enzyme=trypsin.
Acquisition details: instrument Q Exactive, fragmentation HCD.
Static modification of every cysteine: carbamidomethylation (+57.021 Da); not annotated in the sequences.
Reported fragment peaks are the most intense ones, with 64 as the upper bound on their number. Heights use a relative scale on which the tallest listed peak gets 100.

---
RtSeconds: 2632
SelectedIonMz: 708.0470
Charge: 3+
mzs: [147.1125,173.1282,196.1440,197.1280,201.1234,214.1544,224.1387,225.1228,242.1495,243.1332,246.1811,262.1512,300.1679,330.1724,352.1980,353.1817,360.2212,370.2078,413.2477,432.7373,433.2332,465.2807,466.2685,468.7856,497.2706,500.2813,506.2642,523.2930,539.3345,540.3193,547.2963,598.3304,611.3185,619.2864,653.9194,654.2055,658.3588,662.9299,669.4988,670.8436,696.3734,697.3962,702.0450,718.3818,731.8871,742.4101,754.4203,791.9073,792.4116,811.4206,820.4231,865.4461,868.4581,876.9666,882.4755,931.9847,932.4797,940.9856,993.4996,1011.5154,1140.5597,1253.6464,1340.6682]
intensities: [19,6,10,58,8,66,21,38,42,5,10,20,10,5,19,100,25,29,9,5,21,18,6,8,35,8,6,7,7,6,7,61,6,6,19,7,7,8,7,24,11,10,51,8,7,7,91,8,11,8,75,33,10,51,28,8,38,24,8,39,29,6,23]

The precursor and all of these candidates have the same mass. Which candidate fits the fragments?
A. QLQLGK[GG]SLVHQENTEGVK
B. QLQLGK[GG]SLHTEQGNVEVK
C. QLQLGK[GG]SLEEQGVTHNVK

C fits best. Matching the b and y ions to the spectrum gives 13 for A, 13 for B and 20 for C.

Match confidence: very strong, 99%
Annotation: {"b3-NH3": 353.1817, "y7": 754.4203, "y14++": 820.4231, "a2": 214.1544, "y5": 598.3304, "y15++": 876.9666, "p-H2O+++": 702.0450, "b2": 242.1495, "y9": 1011.5154, "b2-NH3": 225.1228, "y16-NH3++": 932.4797, "y8-NH3": 865.4461, "y10": 1140.5597, "b3": 370.2078, "y8": 882.4755, "y3": 360.2212, "y12++": 670.8436, "y16++": 940.9856, "y12": 1340.6682, "y8-NH3++": 433.2332, "b2-H2O": 224.1387, "b3-H2O": 352.1980, "y1": 147.1125, "b4-H2O": 465.2807, "y13++ iso1": 792.4116, "y6": 697.3962, "y15-NH3++": 868.4581, "y2": 246.1811, "GK[GG] internal": 300.1679, "LGK[GG] internal": 413.2477, "y13++": 791.9073, "y14-H2O++": 811.4206, "y16-H2O++": 931.9847, "SL internal": 201.1234, "LGK[GG]S internal": 500.2813, "y9-H2O": 993.4996, "b5-NH3": 523.2930, "b9-H2O++": 547.2963, "y11": 1253.6464, "b4-NH3": 466.2685, "SL-CO internal": 173.1282, "b5": 540.3193, "y9++": 506.2642, "LE internal": 243.1332, "y8-H2O++": 432.7373}